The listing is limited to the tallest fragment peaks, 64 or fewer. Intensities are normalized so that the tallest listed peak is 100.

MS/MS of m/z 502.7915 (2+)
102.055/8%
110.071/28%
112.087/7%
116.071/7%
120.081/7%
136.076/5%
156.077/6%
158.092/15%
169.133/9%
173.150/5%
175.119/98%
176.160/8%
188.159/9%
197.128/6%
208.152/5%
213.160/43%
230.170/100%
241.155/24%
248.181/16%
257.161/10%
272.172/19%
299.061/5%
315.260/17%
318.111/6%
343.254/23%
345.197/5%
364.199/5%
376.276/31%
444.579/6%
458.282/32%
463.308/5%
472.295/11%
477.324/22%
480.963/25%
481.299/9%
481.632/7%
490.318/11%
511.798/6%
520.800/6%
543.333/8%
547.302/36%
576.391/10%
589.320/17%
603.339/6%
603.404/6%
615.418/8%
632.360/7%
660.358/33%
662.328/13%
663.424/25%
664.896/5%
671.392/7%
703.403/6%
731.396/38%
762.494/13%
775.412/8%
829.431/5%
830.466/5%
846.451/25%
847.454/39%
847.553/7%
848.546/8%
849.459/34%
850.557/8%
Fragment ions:
y1	175.119
y5	547.302
y6	662.328
b1	343.254
b2	458.282
b3	589.320
b4	660.358
b5	731.396
b6	830.466
y1-NH3	158.092
y2-NH3	257.161
a1	315.260
a4	632.360
a5	703.403
int. DMA	318.111
imm. R-NH3	112.087
tag ion	230.170
Possible identities:
1. (tmt)-LDMAAVR - 0.99
Modifications: a TMT 6/10/11-plex tag on the N-terminus | Precursor mass error: -0.3 ppm | Share of listed intensity explained: 44% | Bonds covered: 6 of 6 | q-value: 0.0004 | From protein: DNA mismatch repair protein Msh2 (Msh2, P54275) | Position in protein: 302-308 | Species: Rattus norvegicus | Measured neutral mass: 1003.568 Da | Order taken from the database: none

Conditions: The sample comes from Rattus norvegicus. Recorded for this sample: strain: INS-1E; material: cell lysate; medium: Krebs-Ringer bicarbonate HEPES buffer; multiplexed conditions: high glucose 16.7 mM and low glucose 2.5 mM at 5, 30 and 60 min. The protease used was trypsin. Data acquired on LTQ Orbitrap Elite.